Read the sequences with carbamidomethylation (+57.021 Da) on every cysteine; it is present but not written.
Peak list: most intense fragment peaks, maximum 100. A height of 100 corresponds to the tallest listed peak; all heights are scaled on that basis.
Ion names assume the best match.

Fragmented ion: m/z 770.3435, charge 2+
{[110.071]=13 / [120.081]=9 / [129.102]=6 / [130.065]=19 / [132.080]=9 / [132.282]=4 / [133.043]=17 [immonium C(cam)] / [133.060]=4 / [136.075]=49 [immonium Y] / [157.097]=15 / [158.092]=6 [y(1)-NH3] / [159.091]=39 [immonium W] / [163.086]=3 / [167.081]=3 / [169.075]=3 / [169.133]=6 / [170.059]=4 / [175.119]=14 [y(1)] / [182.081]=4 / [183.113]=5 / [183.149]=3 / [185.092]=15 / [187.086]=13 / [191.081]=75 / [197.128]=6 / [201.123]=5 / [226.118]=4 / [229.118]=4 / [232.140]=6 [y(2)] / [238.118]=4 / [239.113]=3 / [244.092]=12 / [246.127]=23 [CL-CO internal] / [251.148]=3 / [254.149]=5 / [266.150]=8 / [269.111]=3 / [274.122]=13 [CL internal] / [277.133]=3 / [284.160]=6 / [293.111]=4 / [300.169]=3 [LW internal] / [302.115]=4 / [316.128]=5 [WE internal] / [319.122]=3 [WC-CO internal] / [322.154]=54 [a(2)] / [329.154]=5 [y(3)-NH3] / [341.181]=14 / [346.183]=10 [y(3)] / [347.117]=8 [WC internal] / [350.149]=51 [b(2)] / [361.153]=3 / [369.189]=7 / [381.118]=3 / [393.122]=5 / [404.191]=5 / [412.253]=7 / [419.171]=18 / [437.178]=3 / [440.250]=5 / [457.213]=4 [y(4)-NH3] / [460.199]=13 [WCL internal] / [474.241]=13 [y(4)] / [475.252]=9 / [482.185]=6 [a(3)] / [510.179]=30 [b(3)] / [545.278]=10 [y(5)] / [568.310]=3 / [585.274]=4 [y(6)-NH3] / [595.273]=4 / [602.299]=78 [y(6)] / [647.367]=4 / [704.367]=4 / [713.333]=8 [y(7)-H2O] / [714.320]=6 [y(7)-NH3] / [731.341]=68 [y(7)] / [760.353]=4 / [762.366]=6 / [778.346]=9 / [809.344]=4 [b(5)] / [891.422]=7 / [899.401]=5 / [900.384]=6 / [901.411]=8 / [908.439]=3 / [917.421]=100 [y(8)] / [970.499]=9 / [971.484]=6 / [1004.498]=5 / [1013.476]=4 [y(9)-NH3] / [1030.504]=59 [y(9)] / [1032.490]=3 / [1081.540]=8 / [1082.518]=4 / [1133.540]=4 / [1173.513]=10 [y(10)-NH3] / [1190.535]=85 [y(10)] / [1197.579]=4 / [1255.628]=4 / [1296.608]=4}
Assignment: YWCLWEGAQNGR, probability 0.99
Modifications: only the fixed ones
Formula: C69H94N20O19S
Theoretical neutral mass: 1538.6725 Da
Intensity explained: 63%
Organism: Homo sapiens
Measured neutral mass: 1538.672 Da

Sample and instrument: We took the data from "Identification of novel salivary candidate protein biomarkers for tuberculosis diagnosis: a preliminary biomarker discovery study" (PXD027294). In terms of species, the sample is from Homo sapiens. Conditions of this sample: material: saliva. Digest: trypsin. Acquisition: HCD on Q Exactive.